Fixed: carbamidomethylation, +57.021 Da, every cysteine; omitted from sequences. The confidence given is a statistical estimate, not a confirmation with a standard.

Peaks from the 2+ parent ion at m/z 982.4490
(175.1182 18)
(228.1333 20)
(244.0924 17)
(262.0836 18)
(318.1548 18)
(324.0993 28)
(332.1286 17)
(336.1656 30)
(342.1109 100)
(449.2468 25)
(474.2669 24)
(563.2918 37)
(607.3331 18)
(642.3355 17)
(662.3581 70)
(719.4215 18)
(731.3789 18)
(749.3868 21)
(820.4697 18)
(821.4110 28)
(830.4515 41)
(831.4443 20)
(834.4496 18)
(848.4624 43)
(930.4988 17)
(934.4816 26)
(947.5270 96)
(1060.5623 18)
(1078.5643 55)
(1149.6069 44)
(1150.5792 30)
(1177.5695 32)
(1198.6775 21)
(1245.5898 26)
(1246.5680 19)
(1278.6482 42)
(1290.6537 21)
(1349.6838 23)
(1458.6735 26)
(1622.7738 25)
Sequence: PTHINVSVVMAEADGTCY
P(correct): 0.95
Formula: C83H130N22O29S2 | Calculated monoisotopic mass: 1962.8815 Da | Error: +1.0 ppm | Matched intensity: 72% | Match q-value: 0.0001 | Taxon: Homo sapiens | Precursor neutral mass: 1962.883 Da
What each peak is:
int. IN	228.1333
int. ADG	244.0924
int. TC	262.0836
b3-H2O	318.1548
y2-H2O	324.0993
int. MAE	332.1286
b3	336.1656
y2	342.1109
b4	449.2468
b9^2	474.2669
b5	563.2918
b6	662.3581
b7-H2O	731.3789
b7	749.3868
a8	820.4697
b8-H2O	830.4515
b8	848.4624
b9-NH3	930.4988
b9	947.5270
b10-H2O	1060.5623
b10	1078.5643
b11	1149.6069
b12	1278.6482
b13	1349.6838
b16	1622.7738

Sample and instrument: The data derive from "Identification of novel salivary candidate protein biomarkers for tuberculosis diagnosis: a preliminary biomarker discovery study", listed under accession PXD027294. The sample under study is from Homo sapiens. Sample details: material: saliva. The proteins were cleaved with trypsin. Mass spectrometer Q Exactive, fragmentation HCD.